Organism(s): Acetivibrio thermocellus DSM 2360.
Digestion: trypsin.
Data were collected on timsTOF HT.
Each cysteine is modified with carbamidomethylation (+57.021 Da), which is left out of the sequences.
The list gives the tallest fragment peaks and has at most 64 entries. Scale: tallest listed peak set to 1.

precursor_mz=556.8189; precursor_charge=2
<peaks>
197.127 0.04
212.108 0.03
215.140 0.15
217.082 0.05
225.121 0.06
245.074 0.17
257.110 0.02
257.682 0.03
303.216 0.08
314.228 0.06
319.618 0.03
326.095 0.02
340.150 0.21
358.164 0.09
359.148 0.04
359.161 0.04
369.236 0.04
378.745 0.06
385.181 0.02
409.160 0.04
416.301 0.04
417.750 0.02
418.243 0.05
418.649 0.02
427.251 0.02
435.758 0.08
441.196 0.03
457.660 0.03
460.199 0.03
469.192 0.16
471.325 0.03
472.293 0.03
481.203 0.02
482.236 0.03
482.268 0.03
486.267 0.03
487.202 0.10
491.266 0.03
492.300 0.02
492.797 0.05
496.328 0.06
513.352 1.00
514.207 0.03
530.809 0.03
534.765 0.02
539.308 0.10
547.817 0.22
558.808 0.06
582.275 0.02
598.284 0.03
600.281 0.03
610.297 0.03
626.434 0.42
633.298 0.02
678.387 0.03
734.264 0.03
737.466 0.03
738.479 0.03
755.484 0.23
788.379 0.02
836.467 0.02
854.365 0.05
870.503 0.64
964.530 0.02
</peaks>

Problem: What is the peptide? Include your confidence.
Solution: {"EIDELPLKR": "99%"}

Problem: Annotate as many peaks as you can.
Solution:
a2+ 215.140
b2-H2O+ 225.121
y2+ 303.216
b3-H2O+ 340.150
b3+ 358.164
y6-H2O++ 369.236
y3+ 416.301
y7-NH3++ 427.251
y7++ 435.758
b4-H2O+ 469.192
b4+ 487.202
y8++ 492.300
y4-NH3+ 496.328
y4+ 513.352
prec-H2O++ 547.817
b5-H2O+ 582.275
b5+ 600.281
y5+ 626.434
y6-H2O+ 737.466
y6+ 755.484
y7+ 870.503

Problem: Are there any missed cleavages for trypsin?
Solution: Number missed: 1, directly after K8.